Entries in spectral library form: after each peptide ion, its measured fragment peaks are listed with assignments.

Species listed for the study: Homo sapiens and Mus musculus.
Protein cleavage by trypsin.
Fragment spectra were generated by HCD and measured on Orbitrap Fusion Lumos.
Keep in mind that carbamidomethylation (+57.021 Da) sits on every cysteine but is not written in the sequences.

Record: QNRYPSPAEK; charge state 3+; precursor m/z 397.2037
141.102 / 0.077 [int PA-CO]
147.113 / 0.196 [y(1)]
157.097 / 0.117 [int PS-CO]
169.097 / 0.143 [int PA]
185.092 / 0.051 [int PS]
191.595 / 0.045 [b(3)-NH3 2+]
222.627 / 0.203 [y(4) 2+]
240.135 / 0.098
250.617 / 0.065
258.145 / 0.297 [y(2)-H2O]
258.638 / 0.142
259.130 / 0.375 [y(2)-NH3]
267.643 / 0.122
272.636 / 0.043 [b(4)-H2O 2+]
276.156 / 0.228 [y(2)]
281.641 / 0.057 [b(4) 2+]
298.140 / 0.248 [int PAE]
314.669 / 0.041 [y(6) 2+]
316.151 / 0.069
342.167 / 0.075
347.193 / 0.257 [y(3)]
350.680 / 0.071
354.189 / 0.049
355.673 / 0.064
364.678 / 0.152 [b(6)-H2O 2+]
365.173 / 0.061 [b(6)-NH3 2+]
382.184 / 0.747 [b(3)-NH3]
385.525 / 0.105
390.694 / 0.087
391.200 / 0.217 [prec-H2O 3+]
399.210 / 0.145 [b(3)]
404.199 / 0.055
404.692 / 0.047
413.204 / 0.042 [b(7)-H2O 2+]
416.212 / 0.116
426.235 / 0.045 [y(4)-H2O]
434.725 / 0.056
444.246 / 0.842 [y(4)]
448.723 / 0.160 [b(8)-H2O 2+]
474.251 / 0.045 [y(8) 2+]
499.247 / 0.064
513.245 / 0.103 [b(9)-H2O 2+]
517.252 / 0.281
522.252 / 0.043 [b(9) 2+]
528.221 / 0.060
531.276 / 0.293 [y(5)]
534.278 / 0.042 [a(4)]
539.300 / 0.048
541.262 / 0.065
545.247 / 1.000 [b(4)-NH3]
562.273 / 0.141 [b(4)]
586.789 / 0.064
628.330 / 0.152 [y(6)]
701.336 / 0.088
710.337 / 0.062
711.323 / 0.101
728.347 / 0.054 [b(6)-H2O]
729.332 / 0.172 [b(6)-NH3]
746.358 / 0.044 [b(6)]
869.426 / 0.055
897.422 / 0.061 [b(8)-NH3]
915.432 / 0.041
998.467 / 0.045
1026.463 / 0.046 [b(9)-NH3]
Reliability: firm

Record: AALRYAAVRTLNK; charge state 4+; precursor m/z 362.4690
143.082 / 0.157 [b(2)]
147.113 / 0.611 [y(1)]
157.134 / 0.171
208.108 / 0.087
209.092 / 0.154
226.119 / 0.400
230.150 / 0.109
234.145 / 0.147
235.108 / 0.330
238.653 / 0.124
244.130 / 0.105 [y(2)-NH3]
248.161 / 0.182
253.166 / 0.271
261.156 / 0.121 [y(2)]
270.193 / 0.114
271.503 / 0.109
274.172 / 0.277
341.230 / 0.184
344.193 / 0.399
415.754 / 0.241
429.923 / 0.138
435.599 / 0.461 [y(11) 3+]
447.265 / 0.093
451.273 / 0.262
453.602 / 0.181
459.278 / 0.695 [y(12) 3+]
461.272 / 0.159
466.278 / 0.248
476.298 / 0.102
479.784 / 0.101
487.799 / 0.255
501.305 / 0.093
501.797 / 0.278
504.294 / 0.198
508.822 / 0.344
513.959 / 0.343
522.327 / 0.104
522.821 / 0.247
523.793 / 0.092
531.333 / 0.143
544.341 / 0.645
547.336 / 0.161 [a(5)]
558.339 / 0.313
565.844 / 0.247
575.330 / 0.392 [b(5)]
579.844 / 0.604
580.337 / 0.582
587.839 / 0.161 [y(10)-NH3 2+]
588.350 / 0.177
588.848 / 0.275
596.352 / 0.181 [y(10) 2+]
601.362 / 0.335
610.328 / 0.233
614.362 / 0.125 [y(5)-NH3]
615.360 / 0.784
615.855 / 1.000
623.873 / 0.227
624.367 / 0.476
646.367 / 0.273 [b(6)]
695.420 / 0.136
745.437 / 0.129
766.456 / 0.101
889.489 / 0.113
890.478 / 0.117
Reliability: firm

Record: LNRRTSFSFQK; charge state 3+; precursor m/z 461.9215
147.113 / 0.253 [y(1)]
165.102 / 0.020
178.275 / 0.040
195.113 / 0.022
207.113 / 0.043
212.041 / 0.031
213.123 / 0.049
222.124 / 0.035
240.134 / 0.139
257.161 / 0.039 [y(2)-H2O]
258.145 / 0.104 [y(2)-NH3]
260.197 / 0.021
261.156 / 0.022
270.672 / 0.023 [b(4) 2+]
275.171 / 0.026 [y(2)]
345.175 / 0.036
347.860 / 0.029
350.697 / 0.055
415.735 / 0.031
424.248 / 0.053
429.088 / 0.028
438.246 / 0.080 [b(7) 2+]
447.245 / 0.030
450.574 / 0.027
455.917 / 0.048 [prec-H2O 3+]
456.246 / 0.395 [prec-NH3 3+]
464.244 / 0.023
466.757 / 0.048
467.764 / 0.162
471.292 / 0.060
472.757 / 0.119 [b(8)-H2O 2+]
481.762 / 0.654 [b(8) 2+]
487.214 / 0.036
508.461 / 0.032
509.271 / 0.035 [y(4)]
526.293 / 0.063
532.292 / 0.059
540.291 / 0.067
541.299 / 1.000
546.291 / 0.062 [b(9)-H2O 2+]
554.284 / 0.025
554.804 / 0.065
555.296 / 0.722 [b(9) 2+]
563.809 / 0.543
596.320 / 0.026
596.816 / 0.036
605.328 / 0.471
605.823 / 0.487
607.562 / 0.052
610.318 / 0.025 [b(10)-H2O 2+]
610.812 / 0.070 [b(10)-NH3 2+]
619.325 / 0.743 [b(10) 2+]
627.322 / 0.084 [y(10)-NH3 2+]
627.835 / 0.119
628.331 / 0.313
635.324 / 0.033
639.581 / 0.029
711.389 / 0.027 [b(6)-NH3]
830.466 / 0.024
858.457 / 0.037 [b(7)-NH3]
927.477 / 0.035
944.505 / 0.021 [b(8)-H2O]
945.488 / 0.084 [b(8)-NH3]
1092.555 / 0.041 [b(9)-NH3]
Reliability: firm

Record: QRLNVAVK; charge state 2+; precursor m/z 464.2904
147.113 / 0.454 [y(1)]
147.982 / 0.033
147.991 / 0.043
148.001 / 0.069
148.010 / 0.032
148.019 / 0.023
149.009 / 0.059
160.043 / 0.029
163.025 / 0.044
176.020 / 0.096
178.053 / 0.019
178.277 / 0.098
188.128 / 0.026
191.118 / 0.020
194.030 / 0.072
197.128 / 0.043
210.025 / 0.025
212.041 / 0.284
220.046 / 0.087
227.052 / 0.026
228.171 / 0.042 [y(2)-H2O]
238.057 / 0.087
246.181 / 0.218 [y(2)]
253.067 / 0.024
256.650 / 0.030 [b(4) 2+]
258.144 / 0.019
268.141 / 0.025 [b(2)-NH3]
277.176 / 0.033
285.166 / 0.018 [b(2)]
292.187 / 0.068
297.672 / 0.017 [b(5)-NH3 2+]
306.185 / 0.185 [b(5) 2+]
317.218 / 0.083 [y(3)]
327.706 / 0.042
332.698 / 0.032 [b(6)-H2O 2+]
340.197 / 0.021
341.703 / 0.101 [b(6) 2+]
386.198 / 0.018
397.194 / 0.019
416.288 / 0.020 [y(4)]
428.720 / 0.051
446.773 / 0.030
455.285 / 0.115 [prec-H2O 2+]
455.777 / 0.124 [prec-NH3 2+]
495.268 / 0.024 [b(4)-NH3]
512.294 / 0.204 [b(4)]
525.315 / 0.019
575.282 / 0.023
583.367 / 0.125 [a(5)]
594.335 / 0.035 [b(5)-NH3]
611.362 / 0.437 [b(5)]
643.413 / 0.027 [y(6)]
654.404 / 0.189 [a(6)]
664.387 / 0.045 [b(6)-H2O]
665.373 / 0.058 [b(6)-NH3]
682.399 / 1.000 [b(6)]
736.447 / 0.024
753.471 / 0.410 [a(7)]
763.455 / 0.025 [b(7)-H2O]
764.440 / 0.041 [b(7)-NH3]
781.467 / 0.547 [b(7)]
793.381 / 0.018
798.490 / 0.029
799.481 / 0.041
Reliability: firm

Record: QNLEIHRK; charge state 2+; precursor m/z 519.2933
147.113 / 0.070 [y(1)]
147.978 / 0.048
147.987 / 0.059
147.996 / 0.144
148.006 / 0.078
148.015 / 0.062
148.023 / 0.031
149.045 / 0.347
167.055 / 0.087
178.274 / 0.125
178.284 / 0.064
181.061 / 0.036
204.134 / 0.089
216.134 / 0.030
221.084 / 0.106
223.063 / 0.075
225.043 / 0.030
225.098 / 0.047 [b(2)-H2O]
226.082 / 0.047 [b(2)-NH3]
239.095 / 0.075
243.109 / 0.126 [b(2)]
274.122 / 0.044
281.051 / 0.661
299.062 / 1.000
303.214 / 0.098 [y(2)]
311.171 / 0.066
332.697 / 0.032 [y(5)-H2O 2+]
338.182 / 0.044 [b(3)-H2O]
339.166 / 0.098 [b(3)-NH3]
341.018 / 0.069
344.976 / 0.216
346.172 / 0.050
355.070 / 0.035
356.192 / 0.048 [b(3)]
359.028 / 0.151
414.245 / 0.078
415.036 / 0.467
429.087 / 0.031
432.256 / 0.125
437.731 / 0.032 [b(7)-NH3 2+]
440.272 / 0.225 [y(3)]
441.236 / 0.661
446.243 / 0.122 [b(7) 2+]
446.735 / 0.055
447.237 / 0.085
455.266 / 0.047 [y(7) 2+]
467.224 / 0.033 [b(4)-H2O]
468.208 / 0.066 [b(4)-NH3]
476.282 / 0.241
477.767 / 0.039
485.234 / 0.030 [b(4)]
501.283 / 0.039
501.777 / 0.091
502.266 / 0.206
503.107 / 0.038
510.290 / 0.695 [prec-H2O 2+]
510.783 / 0.774 [prec-NH3 2+]
553.356 / 0.223 [y(4)]
554.306 / 0.048
682.399 / 0.250 [y(5)]
795.483 / 0.254 [y(6)]
892.466 / 0.059
909.515 / 0.079
920.492 / 0.068
Reliability: good